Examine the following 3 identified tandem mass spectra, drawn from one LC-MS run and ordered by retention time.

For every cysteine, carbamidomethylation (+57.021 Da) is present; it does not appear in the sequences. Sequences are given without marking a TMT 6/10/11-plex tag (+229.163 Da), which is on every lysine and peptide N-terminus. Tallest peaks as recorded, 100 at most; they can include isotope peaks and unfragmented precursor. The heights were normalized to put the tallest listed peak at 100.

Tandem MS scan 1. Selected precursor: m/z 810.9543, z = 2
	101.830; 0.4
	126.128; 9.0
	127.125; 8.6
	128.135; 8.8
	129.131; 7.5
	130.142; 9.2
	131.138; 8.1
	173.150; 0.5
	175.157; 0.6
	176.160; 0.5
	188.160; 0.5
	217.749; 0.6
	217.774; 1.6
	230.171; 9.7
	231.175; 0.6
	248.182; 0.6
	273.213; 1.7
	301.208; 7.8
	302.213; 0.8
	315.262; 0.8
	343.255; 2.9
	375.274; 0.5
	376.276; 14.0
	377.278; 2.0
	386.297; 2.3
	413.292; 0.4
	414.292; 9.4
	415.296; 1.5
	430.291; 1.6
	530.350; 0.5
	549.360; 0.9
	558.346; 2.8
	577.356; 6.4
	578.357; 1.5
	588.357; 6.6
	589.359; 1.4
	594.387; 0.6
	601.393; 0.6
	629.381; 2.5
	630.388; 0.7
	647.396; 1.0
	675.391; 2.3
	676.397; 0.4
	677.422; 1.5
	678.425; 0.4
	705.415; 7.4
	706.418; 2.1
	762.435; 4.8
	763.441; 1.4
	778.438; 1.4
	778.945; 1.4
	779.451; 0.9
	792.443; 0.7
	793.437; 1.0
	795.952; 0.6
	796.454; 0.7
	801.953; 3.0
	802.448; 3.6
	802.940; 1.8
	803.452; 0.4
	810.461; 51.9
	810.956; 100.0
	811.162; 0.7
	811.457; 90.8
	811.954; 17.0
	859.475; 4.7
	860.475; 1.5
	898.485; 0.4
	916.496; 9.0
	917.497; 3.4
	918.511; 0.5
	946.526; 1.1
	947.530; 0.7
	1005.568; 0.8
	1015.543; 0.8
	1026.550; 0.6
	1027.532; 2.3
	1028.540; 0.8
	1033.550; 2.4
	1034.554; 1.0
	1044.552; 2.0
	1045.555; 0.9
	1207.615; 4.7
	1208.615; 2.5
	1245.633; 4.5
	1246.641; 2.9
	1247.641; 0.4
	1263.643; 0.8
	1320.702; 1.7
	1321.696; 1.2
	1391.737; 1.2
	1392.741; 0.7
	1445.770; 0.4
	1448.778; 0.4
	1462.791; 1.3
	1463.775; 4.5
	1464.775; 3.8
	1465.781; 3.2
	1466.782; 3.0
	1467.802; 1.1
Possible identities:
#1 AIYQGPSSPDK (0.99)
Modifications: only the fixed ones
Theoretical neutral mass: 1619.8925 Da
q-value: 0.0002
From protein: Catechol O-methyltransferase (Comt, P22734)
Protein positions: 253-263
Taxon: Rattus norvegicus
Ions assigned: 126.128 is reporter, 127.125 is reporter, 128.135 is reporter, 129.131 is reporter, 130.142 is reporter, 131.138 is reporter, 230.171 is tag ion, 231.175 is tag ion 13C, 273.213 is a1, 301.208 is b1, 302.213 is b1 13C, 376.276 is y1, 377.278 is y1 13C, 386.297 is a2, 414.292 is b2, 415.296 is b2 13C, 549.360 is a3, 577.356 is b3, 578.357 is b3 13C, 588.357 is y3, 589.359 is y3 13C, 675.391 is y4, 676.397 is y4 13C, 677.422 is a4, 678.425 is a4 13C, 705.415 is b4, 706.418 is b4 13C, 762.435 is b5, 763.441 is b5 13C, 801.953 is precursor-H2O++, 802.448 is precursor-NH3++, 810.956 is precursor++, 811.457 is precursor++ 13C, 811.954 is precursor++ 13C2, 898.485 is y7-H2O, 916.496 is y7, 917.497 is y7 13C, 946.526 is b7, 947.530 is b7 13C, 1015.543 is b8-H2O, 1026.550 is y8-H2O, 1027.532 is y8-NH3, 1028.540 is y8-NH3 13C, 1033.550 is b8, 1034.554 is b8 13C, 1044.552 is y8, 1045.555 is y8 13C, 1207.615 is y9, 1208.615 is y9 13C, 1245.633 is b10, 1246.641 is b10 13C, 1247.641 is b10 13C2, 1320.702 is y10, 1321.696 is y10 13C

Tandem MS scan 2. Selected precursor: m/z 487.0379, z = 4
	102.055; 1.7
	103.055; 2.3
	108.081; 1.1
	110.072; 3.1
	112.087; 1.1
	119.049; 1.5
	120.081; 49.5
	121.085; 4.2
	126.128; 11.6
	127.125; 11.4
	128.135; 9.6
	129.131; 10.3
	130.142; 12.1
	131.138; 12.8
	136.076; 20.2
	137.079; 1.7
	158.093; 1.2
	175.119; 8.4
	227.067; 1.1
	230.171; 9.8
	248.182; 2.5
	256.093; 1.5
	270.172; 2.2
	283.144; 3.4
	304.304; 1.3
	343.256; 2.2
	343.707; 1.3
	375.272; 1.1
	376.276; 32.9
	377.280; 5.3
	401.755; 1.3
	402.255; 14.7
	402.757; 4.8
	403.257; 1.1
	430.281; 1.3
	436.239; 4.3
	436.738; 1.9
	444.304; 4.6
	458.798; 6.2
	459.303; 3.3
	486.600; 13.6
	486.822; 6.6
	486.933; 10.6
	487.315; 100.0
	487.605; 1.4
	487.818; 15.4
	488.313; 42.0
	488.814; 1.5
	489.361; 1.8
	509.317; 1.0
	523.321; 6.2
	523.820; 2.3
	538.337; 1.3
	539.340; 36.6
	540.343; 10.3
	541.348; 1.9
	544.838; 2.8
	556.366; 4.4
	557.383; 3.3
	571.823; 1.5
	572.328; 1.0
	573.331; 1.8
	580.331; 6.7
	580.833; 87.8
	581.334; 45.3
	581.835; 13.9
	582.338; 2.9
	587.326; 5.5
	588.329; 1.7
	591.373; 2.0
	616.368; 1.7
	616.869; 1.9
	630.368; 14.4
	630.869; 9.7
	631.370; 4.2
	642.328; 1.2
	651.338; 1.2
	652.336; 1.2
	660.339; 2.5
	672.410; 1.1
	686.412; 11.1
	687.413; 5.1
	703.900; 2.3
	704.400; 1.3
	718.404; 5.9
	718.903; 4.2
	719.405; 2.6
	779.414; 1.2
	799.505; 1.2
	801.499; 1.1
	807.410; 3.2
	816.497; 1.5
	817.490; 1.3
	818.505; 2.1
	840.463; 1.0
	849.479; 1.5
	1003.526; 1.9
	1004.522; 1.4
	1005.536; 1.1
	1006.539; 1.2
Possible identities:
#1 TKDIEDVFYK (0.99)
Modifications: only the fixed ones
Theoretical neutral mass: 1944.1177 Da
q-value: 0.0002
Ions assigned: 102.055 is Imm-E, 120.081 is Imm-F, 121.085 is Imm-F 13C, 126.128 is reporter, 127.125 is reporter, 128.135 is reporter, 129.131 is reporter, 130.142 is reporter, 131.138 is reporter, 136.076 is Imm-Y, 137.079 is Imm-Y 13C, 230.171 is tag ion, 270.172 is y2++, 343.707 is y3++, 376.276 is y1, 377.280 is y1 13C, 402.255 is b3++, 402.757 is b3++ 13C, 403.257 is b3++ 13C2, 458.798 is b4++, 459.303 is b4++ 13C, 523.321 is b5++, 523.820 is b5++ 13C, 539.340 is y2, 540.343 is y2 13C, 541.348 is y2 13C2, 571.823 is y7++, 572.328 is y7++ 13C, 580.833 is b6++, 581.334 is b6++ 13C, 581.835 is b6++ 13C2, 582.338 is b6++ 13C3, 630.368 is b7++, 630.869 is b7++ 13C, 631.370 is b7++ 13C2, 686.412 is y3, 687.413 is y3 13C, 703.900 is b8++, 704.400 is b8++ 13C

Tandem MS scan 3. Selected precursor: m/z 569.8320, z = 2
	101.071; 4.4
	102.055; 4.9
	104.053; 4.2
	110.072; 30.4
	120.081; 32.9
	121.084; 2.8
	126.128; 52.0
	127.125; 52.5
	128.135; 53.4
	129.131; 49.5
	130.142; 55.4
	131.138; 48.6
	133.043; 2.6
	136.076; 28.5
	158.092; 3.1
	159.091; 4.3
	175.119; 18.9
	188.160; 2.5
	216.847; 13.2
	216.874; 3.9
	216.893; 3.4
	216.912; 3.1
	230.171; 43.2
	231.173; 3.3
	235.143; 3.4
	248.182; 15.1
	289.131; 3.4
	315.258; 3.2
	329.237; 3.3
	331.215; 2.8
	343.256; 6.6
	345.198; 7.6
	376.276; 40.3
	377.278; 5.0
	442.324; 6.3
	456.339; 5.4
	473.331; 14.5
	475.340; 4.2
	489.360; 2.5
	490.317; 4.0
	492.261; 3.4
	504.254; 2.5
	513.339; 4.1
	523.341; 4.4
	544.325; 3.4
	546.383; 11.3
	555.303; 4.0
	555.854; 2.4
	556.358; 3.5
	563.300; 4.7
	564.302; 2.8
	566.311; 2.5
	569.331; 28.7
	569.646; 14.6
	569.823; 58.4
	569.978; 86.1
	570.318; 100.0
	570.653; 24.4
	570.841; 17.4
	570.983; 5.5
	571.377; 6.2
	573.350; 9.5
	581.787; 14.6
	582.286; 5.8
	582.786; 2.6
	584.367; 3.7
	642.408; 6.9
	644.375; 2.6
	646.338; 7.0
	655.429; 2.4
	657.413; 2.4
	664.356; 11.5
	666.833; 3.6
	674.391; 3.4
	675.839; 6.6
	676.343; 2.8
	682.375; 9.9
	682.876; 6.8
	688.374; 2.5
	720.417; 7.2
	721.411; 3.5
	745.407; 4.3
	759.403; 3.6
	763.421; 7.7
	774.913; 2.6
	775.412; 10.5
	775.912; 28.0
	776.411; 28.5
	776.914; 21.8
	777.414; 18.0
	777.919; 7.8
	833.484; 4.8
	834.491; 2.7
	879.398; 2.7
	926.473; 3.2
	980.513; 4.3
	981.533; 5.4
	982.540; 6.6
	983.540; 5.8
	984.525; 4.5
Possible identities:
#1 TLEFLMR (0.90)
Modifications: only the fixed ones
Theoretical neutral mass: 1137.6419 Da
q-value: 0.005
Ions assigned: 102.055 is Imm-E, 104.053 is Imm-M, 120.081 is Imm-F, 121.084 is Imm-F 13C, 126.128 is reporter, 127.125 is reporter, 128.135 is reporter, 129.131 is reporter, 130.142 is reporter, 131.138 is reporter, 158.092 is y1-NH3, 175.119 is y1, 230.171 is tag ion, 231.173 is tag ion 13C, 289.131 is y2-NH3, 331.215 is b1, 566.311 is y4, 573.350 is b3, 720.417 is b4, 833.484 is b5, 834.491 is b5 13C

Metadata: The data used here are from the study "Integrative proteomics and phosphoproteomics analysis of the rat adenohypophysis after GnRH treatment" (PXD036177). Organism of origin: Rattus norvegicus. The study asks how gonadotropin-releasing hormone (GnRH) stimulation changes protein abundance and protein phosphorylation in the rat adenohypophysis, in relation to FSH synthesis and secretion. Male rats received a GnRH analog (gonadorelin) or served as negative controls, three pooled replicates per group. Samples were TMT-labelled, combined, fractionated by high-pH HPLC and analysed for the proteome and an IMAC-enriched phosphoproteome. Proteolysis was carried out with trypsin. Instrument: Q Exactive HF; fragmentation: HCD.